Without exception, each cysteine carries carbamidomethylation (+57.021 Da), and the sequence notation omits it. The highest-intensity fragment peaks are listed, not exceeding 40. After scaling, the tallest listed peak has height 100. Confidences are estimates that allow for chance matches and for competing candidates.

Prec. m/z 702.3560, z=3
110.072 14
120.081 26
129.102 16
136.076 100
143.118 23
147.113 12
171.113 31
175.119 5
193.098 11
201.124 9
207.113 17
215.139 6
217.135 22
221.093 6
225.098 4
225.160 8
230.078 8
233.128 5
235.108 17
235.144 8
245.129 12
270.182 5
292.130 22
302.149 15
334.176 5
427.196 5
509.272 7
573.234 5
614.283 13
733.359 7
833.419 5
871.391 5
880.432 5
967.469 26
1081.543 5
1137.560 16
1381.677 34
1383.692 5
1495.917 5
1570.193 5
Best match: IGVYAGYPFGISFSHNFTK
ID confidence: 99%
Formula: C102H141N23O26
Matched intensity: 83%
Bonds covered: 9 of 18
From protein: Outer membrane protein beta-barrel domain-containing protein (TPE_2800, S5ZRD7)
Position in protein: 36-54
Matched peaks:
imm(H) 110.072
imm(F) 120.081
y1-H2O+ 129.102
imm(Y) 136.076
a2+ 143.118
y1+ 147.113
b2+ 171.113
int(GY-CO) 193.098
int(IS) 201.124
int(YA-CO) 207.113
int(PF-CO) 217.135
int(GY) 221.093
int(SH) 225.098
int(YA) 235.108
int(PF) 245.129
b3+ 270.182
int(YAG) 292.130
int(PFG) 302.149
int(VYA) 334.176
y4+ 509.272
y6+ 733.359
y7+ 880.432
y8+ 967.469
y10+ 1137.560
y12+ 1381.677

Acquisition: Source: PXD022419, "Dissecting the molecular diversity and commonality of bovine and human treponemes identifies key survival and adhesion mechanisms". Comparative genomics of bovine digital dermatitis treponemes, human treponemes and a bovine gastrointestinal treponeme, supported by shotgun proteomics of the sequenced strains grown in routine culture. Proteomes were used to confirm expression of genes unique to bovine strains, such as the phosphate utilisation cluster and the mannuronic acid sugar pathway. Sample details: organism: Treponema pedis; material: cell pellet. The protease used was trypsin. Which instrument? Q Exactive.